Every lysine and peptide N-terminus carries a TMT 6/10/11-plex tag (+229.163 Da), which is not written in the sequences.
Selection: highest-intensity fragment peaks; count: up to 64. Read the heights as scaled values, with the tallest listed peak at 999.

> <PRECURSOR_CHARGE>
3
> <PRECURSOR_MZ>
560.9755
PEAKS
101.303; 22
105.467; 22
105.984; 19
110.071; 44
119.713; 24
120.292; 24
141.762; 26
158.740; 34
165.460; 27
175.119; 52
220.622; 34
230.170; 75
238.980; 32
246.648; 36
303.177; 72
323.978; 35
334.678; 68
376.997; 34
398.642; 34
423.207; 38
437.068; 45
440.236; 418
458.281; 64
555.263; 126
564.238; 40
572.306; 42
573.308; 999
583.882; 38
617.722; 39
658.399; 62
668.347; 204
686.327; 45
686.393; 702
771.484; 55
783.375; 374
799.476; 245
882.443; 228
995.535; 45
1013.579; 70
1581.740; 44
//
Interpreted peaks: 175.119 y1 +R, 303.177 y2 +Q, 440.236 y3 +H, 220.622 y3^2+, 555.263 y4 +D, 668.347 y5 +L, 334.678 y5^2+, 783.375 y6 +D, 882.443 y7 +V, 995.535 y8 +L, 458.281 b2 +LD, 573.308 b3 +D, 686.393 b4 +L, 799.476 b5 +L, 1013.579 b7 +VD, 423.207 y3-NH3, 658.399 a4, 771.484 a5, 110.071 imm H, 230.170 tag ion
Proposed sequence: LDDLLVDLDHQR - near certain
PTMs: only the fixed ones
Molecular formula: C70[13C]4H122N19[15N]O24
Theoretical neutral mass: 1679.9045 Da
Intensity explained: 86%
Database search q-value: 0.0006
Source protein: Myosin-9 (MYH9, Q258K2)
Position in protein: 1422-1433
Organism: Canis lupus
Measured neutral mass: 1679.905 Da
Peptide ends: one end was not made by the enzyme
Order not fixed by the main ion series: L1-D2

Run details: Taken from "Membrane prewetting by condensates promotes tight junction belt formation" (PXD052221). The sample comes from Canis lupus familiaris. Experimental condition: strain: MDCK-II. The protease here was trypsin. Spectra were acquired on Orbitrap Fusion Lumos.